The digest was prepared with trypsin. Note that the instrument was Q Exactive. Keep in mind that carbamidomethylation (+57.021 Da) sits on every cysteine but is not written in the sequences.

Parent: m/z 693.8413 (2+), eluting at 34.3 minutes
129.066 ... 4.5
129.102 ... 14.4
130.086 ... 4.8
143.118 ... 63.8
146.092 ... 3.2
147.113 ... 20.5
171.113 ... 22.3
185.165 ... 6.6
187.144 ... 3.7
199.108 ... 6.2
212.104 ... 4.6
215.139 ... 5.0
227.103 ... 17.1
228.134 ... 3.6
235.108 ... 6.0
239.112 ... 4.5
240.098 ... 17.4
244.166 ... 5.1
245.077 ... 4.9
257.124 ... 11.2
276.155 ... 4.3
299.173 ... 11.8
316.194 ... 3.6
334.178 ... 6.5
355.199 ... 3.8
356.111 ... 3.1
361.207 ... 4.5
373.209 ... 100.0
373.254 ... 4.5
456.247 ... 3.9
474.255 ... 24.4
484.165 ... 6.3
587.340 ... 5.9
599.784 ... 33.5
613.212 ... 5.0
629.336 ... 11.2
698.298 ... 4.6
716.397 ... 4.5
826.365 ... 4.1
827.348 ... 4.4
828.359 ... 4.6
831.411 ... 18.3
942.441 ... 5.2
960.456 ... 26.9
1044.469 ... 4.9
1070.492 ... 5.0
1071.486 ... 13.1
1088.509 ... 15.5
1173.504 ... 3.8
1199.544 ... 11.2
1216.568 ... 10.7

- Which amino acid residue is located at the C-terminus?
  Lysine, symbol K.

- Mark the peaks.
  129.102 = y1-H2O, 130.086 = y1-NH3, 143.118 = a2, 147.113 = y1, 171.113 = b2, 187.144 = internal-LT-CO, 199.108 = internal-TP, 215.139 = internal-LT, 227.103 = internal-PE, 228.134 = internal-VQ, 245.077 = internal-ED, 257.124 = internal-QQ, 276.155 = y2, 299.173 = b3, 355.199 = y3-H2O, 373.209 = y3, 456.247 = y4-H2O, 474.255 = y4, 587.340 = y5, 599.784 = y10-H2O^2, 831.411 = y7, 942.441 = y8-H2O, 960.456 = y8, 1070.492 = y9-H2O, 1071.486 = y9-NH3, 1088.509 = y9, 1199.544 = y10-NH3, 1216.568 = y10

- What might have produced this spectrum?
  1. AVQQEDELTPEK - 0.99

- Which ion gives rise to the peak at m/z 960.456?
  The peak at m/z 960.456 is assigned to y8, which represents the last 8 residues (EDELTPEK), charge 1+.

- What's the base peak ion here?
  The ion y3 gives the peak at m/z 373.209; it corresponds to the last 3 residues (PEK), charge 1+.

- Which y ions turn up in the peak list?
  y1, y2, y3, y4, y5, y7, y8, y9 and y10.

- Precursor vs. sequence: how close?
  That is an error of +0.4 ppm, since the calculated m/z is 693.8410.